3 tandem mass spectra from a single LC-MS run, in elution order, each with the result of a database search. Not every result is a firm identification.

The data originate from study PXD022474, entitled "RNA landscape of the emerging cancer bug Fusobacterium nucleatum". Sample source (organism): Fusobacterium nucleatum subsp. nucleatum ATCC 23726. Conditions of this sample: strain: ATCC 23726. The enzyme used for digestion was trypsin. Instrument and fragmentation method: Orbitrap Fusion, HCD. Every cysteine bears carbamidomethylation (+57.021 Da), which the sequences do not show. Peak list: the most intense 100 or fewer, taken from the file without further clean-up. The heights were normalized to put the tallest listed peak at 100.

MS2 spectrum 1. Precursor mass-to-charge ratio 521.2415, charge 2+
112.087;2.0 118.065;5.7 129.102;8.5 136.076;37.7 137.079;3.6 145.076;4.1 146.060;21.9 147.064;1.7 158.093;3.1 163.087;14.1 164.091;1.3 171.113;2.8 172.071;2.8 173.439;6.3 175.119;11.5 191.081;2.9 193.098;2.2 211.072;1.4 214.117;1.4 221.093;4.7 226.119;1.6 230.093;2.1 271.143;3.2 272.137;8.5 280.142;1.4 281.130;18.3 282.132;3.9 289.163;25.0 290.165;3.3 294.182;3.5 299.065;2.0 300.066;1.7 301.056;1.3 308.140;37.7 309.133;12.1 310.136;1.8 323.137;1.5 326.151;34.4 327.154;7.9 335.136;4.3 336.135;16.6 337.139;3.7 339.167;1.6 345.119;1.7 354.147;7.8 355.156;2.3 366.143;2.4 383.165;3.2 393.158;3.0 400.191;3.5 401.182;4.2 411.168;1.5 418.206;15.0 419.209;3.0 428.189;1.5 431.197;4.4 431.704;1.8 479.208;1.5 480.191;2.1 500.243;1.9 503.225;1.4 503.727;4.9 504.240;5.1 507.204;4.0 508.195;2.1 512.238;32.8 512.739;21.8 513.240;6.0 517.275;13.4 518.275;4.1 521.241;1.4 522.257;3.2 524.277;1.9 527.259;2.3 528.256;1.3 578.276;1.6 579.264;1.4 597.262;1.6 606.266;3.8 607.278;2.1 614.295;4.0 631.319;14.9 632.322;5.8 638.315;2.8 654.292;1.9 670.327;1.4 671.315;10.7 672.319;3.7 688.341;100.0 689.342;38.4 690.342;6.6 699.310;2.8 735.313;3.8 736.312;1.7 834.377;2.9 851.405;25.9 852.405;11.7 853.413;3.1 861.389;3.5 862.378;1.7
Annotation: 175.119 y1 +R, 289.163 y2 +N, 418.206 y3 +E, 517.275 y4 +V, 631.319 y5 +N, 688.341 y6 +G, 851.405 y7 +Y, 354.147 b2 +W(kyn)Y, 411.168 b3 +G, 158.093 y1-NH3, 272.137 y2-NH3, 400.191 y3-H2O, 401.182 y3-NH3, 614.295 y5-NH3, 670.327 y6-H2O, 671.315 y6-NH3, 834.377 y7-NH3, 336.135 b2-H2O, 393.158 b3-H2O, 507.204 b4-H2O, 606.266 b5-H2O, 735.313 b6-H2O, 163.087 a1, 326.151 a2, 512.238 precursor-H2O²⁺, 521.241 precursor²⁺, 172.071 int(GN), 193.098 int(YG-CO), 221.093 int(YG), 271.143 int(GNV), 335.136 int(YGN), 112.087 immonium R-NH3, 136.076 immonium Y, 137.079 immonium Y iso1, 164.091 a1 iso1, 290.165 y2 iso1, 327.154 a2 iso1, 337.139 b2-H2O iso1, 419.209 y3 iso1, 512.739 precursor-H2O²⁺ iso1, 513.240 precursor-H2O²⁺ iso2, 518.275 y4 iso1, 632.322 y5 iso1, 672.319 y6-NH3 iso1, 689.342 y6 iso1, 690.342 y6 iso2, 736.312 b6-H2O iso1, 852.405 y7 iso1, 853.413 y7 iso2
Rank 1: W(kyn)YGNVENR
Confidence in the match: 90%
Could also be: nothing close
Elemental formula: C45H64N14O15; Precursor error: +0.9 ppm; Share of listed intensity explained: 72%; Protein: Major outer membrane protein (HMPREF0397_1003, D5RCR8)

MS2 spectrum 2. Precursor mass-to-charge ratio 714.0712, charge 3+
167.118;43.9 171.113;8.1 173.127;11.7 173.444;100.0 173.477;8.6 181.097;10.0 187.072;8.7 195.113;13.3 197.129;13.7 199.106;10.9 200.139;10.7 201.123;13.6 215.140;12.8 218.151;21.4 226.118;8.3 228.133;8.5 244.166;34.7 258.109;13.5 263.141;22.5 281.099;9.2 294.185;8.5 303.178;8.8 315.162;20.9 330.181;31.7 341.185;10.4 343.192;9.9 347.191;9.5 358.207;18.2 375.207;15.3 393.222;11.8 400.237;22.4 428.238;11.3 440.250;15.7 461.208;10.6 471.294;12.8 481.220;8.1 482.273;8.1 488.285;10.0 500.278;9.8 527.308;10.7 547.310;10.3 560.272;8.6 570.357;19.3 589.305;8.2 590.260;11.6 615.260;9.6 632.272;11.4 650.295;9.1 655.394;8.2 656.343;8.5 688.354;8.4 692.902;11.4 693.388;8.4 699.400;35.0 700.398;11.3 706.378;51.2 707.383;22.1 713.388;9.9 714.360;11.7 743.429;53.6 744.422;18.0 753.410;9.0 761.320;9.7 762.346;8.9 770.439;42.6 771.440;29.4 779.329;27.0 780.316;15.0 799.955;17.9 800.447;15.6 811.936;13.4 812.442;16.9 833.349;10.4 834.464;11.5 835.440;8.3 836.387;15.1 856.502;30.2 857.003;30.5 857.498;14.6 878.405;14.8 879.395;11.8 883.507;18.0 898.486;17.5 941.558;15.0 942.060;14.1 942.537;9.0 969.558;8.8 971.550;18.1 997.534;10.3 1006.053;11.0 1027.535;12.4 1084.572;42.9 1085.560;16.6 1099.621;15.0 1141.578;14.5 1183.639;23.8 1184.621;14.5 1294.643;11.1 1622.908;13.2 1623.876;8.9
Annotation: 218.151 y2 +AK, 347.191 y3 +E, 547.310 y5 +TV, 743.429 y7 +PV, 971.550 y9 +EV, 1099.621 y10 +K, 692.902 y13²⁺ +GDL, 799.955 y15²⁺ +TL, 856.502 y16²⁺ +L, 941.558 y18²⁺ +GI, 1006.053 y19²⁺ +E, 258.109 b3 +GAE, 812.442 b9, 200.139 y2-H2O, 201.123 y2-NH3, 857.003 y16²⁺ iso1, 857.498 y16²⁺ iso2, 942.060 y18²⁺ iso1
Rank 1: GAEGILTLGDLKEVPVTVEAK selected as M+1
Confidence in the match: 99%
Could also be: nothing close
Elemental formula: C95H163N23O32; Share of listed intensity explained: 20%; Protein: C-type lysozyme inhibitor domain-containing protein (HMPREF0397_2051, D5RFR6)

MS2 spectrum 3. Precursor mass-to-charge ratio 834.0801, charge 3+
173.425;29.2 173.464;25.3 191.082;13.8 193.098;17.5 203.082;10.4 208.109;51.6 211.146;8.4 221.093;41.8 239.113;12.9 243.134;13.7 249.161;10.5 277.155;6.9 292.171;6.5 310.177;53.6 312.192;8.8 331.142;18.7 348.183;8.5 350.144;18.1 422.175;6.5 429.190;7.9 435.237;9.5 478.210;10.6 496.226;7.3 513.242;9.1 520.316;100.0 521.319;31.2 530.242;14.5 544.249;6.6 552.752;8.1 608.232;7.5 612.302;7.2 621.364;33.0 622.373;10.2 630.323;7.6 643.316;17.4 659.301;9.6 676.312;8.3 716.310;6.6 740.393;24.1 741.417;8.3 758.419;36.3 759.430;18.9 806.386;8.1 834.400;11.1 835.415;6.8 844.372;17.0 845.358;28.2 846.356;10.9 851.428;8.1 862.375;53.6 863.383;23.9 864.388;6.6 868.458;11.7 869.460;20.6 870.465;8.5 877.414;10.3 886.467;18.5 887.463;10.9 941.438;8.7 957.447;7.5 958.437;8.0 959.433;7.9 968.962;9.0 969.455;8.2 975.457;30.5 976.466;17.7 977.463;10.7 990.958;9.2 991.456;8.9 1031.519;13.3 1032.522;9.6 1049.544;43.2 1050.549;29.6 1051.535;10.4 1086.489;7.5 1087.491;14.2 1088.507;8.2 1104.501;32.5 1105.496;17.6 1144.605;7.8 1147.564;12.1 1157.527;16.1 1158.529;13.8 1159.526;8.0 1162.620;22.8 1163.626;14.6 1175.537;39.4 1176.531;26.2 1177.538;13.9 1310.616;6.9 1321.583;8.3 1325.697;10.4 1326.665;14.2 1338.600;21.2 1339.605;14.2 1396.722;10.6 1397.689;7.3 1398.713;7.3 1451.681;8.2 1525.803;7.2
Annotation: no assignments
Rank 1: none found